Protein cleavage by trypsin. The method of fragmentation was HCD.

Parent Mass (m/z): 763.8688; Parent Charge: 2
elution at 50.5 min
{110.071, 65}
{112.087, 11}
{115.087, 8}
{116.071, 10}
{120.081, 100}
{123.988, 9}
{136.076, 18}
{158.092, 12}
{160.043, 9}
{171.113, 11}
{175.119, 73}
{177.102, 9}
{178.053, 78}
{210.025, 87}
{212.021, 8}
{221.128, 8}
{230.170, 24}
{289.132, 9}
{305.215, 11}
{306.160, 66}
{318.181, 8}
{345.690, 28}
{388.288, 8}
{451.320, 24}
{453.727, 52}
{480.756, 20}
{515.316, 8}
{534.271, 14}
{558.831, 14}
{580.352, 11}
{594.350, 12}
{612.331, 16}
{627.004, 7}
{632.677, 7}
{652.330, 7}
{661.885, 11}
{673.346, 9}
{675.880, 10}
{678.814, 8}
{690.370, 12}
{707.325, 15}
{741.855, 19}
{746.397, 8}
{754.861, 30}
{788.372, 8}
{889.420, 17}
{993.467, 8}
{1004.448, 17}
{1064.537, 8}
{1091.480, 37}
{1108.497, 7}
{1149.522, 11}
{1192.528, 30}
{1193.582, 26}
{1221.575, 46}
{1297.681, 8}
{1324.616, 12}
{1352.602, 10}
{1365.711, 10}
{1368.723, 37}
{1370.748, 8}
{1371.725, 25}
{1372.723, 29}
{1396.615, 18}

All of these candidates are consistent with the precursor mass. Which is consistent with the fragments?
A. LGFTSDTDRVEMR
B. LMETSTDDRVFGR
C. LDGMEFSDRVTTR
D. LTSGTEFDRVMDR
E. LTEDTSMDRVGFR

A

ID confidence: 0.99
Ions assigned: 112.087 (immonium R-NH3) | 120.081 (immonium F) | 158.092 (y1-NH3) | 171.113 (b2) | 175.119 (y1) | 289.132 (y2-NH3) | 306.160 (y2) | 318.181 (b3) | 453.727 (y7(2+)) | 534.271 (y4) | 673.346 (y5-NH3) | 678.814 (y11(2+)) | 690.370 (y5) | 707.325 (y12(2+)) | 754.861 (p-H2O(2+)) | 788.372 (y6-NH3) | 889.420 (y7-NH3) | 993.467 (b9) | 1004.448 (y8-NH3) | 1091.480 (y9-NH3) | 1108.497 (y9) | 1192.528 (y10-NH3) | 1193.582 (a11) | 1221.575 (b11) | 1396.615 (y12-NH3)